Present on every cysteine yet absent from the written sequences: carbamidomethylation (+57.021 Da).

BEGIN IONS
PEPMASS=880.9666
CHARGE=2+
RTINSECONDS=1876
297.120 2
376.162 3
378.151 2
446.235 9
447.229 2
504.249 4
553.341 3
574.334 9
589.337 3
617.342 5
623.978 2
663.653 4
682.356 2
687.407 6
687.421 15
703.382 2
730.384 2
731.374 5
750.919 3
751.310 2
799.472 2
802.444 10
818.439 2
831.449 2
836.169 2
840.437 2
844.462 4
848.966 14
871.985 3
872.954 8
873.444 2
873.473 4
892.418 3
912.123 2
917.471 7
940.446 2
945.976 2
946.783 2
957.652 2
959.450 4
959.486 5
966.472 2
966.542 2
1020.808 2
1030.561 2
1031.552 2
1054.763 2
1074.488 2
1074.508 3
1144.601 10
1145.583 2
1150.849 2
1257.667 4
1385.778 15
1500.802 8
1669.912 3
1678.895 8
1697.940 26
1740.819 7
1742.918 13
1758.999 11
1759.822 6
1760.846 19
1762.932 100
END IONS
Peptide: M[Oxidation]IDKLNIDDIKPSSR
Confidence: high
Formula: C74H129N21O26S; Precursor mass error: +2.7 ppm; Explained intensity: 33%; Cleavages seen: 10 of 14; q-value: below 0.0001; Protein: Probable ATP-binding protein YbiT (D1631_01175, A0A3M7LGC0); Location: 288-302; Species: Chryseobacterium nematophagum; Observed mass: 1759.919 Da; Order taken from the database: M1-I2, P12-R15
Fragment ions:
- 446.235: y4
- 504.249: b4
- 574.334: y5
- 589.337: a5
- 617.342: b5
- 687.421: y6
- 703.382: a6
- 731.374: b6
- 750.919: y13²⁺
- 802.444: y7
- 844.462: b7
- 848.966: prec-CH4SO²⁺
- 917.471: y8
- 959.486: b8
- 1030.561: y9
- 1074.508: b9
- 1144.601: y10
- 1257.667: y11
- 1385.778: y12
- 1500.802: y13

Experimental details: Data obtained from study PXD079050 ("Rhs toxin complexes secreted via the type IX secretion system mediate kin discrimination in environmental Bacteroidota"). The sample derives from Chryseobacterium nematophagum. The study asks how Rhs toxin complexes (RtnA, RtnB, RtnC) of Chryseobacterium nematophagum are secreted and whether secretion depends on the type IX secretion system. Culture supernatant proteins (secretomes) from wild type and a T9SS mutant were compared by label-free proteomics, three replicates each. Sample details: material: culture supernatant (secreted proteins); time: overnight culture; extract: TCA precipitation. Digestion enzyme: trypsin. Instrument | timsTOF HT.